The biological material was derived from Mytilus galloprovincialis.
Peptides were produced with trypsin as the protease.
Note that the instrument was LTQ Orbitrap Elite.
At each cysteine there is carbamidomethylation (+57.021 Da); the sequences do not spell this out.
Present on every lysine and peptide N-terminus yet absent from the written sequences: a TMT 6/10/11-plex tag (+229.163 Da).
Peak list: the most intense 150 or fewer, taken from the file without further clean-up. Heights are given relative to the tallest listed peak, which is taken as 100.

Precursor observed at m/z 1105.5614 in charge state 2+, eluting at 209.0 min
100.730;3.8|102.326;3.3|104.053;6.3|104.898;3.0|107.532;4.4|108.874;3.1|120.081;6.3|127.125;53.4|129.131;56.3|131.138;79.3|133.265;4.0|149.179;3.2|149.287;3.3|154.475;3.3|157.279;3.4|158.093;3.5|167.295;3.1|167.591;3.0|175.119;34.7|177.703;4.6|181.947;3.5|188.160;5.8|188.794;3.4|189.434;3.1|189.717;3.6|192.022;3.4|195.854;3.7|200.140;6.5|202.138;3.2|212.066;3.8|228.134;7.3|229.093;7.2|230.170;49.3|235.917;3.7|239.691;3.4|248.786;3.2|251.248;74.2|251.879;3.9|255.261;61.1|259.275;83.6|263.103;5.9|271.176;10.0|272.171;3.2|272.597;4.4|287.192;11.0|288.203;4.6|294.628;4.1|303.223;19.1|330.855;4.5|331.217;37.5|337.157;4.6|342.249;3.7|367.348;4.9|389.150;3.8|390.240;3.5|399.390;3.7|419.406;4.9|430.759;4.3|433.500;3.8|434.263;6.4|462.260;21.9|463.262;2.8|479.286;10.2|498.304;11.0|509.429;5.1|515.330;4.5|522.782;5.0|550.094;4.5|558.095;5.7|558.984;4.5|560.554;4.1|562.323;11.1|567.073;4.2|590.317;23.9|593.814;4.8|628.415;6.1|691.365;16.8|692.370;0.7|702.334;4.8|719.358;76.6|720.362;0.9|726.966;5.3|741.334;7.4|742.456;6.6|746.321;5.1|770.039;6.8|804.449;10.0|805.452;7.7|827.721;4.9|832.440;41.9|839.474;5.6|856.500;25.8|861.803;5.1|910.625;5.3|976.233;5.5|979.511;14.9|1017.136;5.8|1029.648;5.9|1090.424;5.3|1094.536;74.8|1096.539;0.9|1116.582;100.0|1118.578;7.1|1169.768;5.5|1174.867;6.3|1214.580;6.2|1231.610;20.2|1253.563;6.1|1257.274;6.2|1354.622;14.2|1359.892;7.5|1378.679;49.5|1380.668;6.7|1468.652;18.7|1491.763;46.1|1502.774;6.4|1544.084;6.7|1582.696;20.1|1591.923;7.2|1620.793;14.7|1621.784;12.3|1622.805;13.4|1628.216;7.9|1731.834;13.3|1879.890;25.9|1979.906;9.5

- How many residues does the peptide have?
  Length: 16 residues.

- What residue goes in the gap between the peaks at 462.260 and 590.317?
  Measured gap 128.057 versus residue mass 128.059: a match to glutamine (Q).

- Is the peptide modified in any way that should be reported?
  No reportable modification.

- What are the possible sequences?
  TMQEIFDMENNINLLR
Match probability: 0.99

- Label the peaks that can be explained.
  y9	1116.58
tag reporter	131.14
b4	719.36
b7	1094.54
tag reporter	129.13
tag reporter	127.13
y11	1378.68
intact tag	230.17
y12	1491.76
b5	832.44
b1	331.22
y1	175.12
y15	1879.89
y7	856.50
b3	590.32
b2	462.26
y10	1231.61
b11	1582.70
a1	303.22
b10	1468.65
a4	691.37
b6	979.51
y13	1620.79
b9	1354.62
y14-NH3	1731.83
y13 13C	1621.78
a3	562.32
y4-NH3	498.30
y2-NH3	271.18
a5	804.45
a5 13C	805.45
int NI	228.13
int NN	229.09
y6	742.46
int NI-CO	200.14
a2	434.26
Imm-F	120.08
Imm-M	104.05
y10-NH3	1214.58
y5	628.42
int FD	263.10
y7-NH3	839.47
b4-NH3	702.33
y2	288.20
y4	515.33
int MQE	389.15
y1-NH3	158.09
b2 13C	463.26
b4 13C	720.36
a4 13C	692.37

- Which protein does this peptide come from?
  Tektin (MGAL_10B037938, A0A8B6HQ37), residues 362 to 377.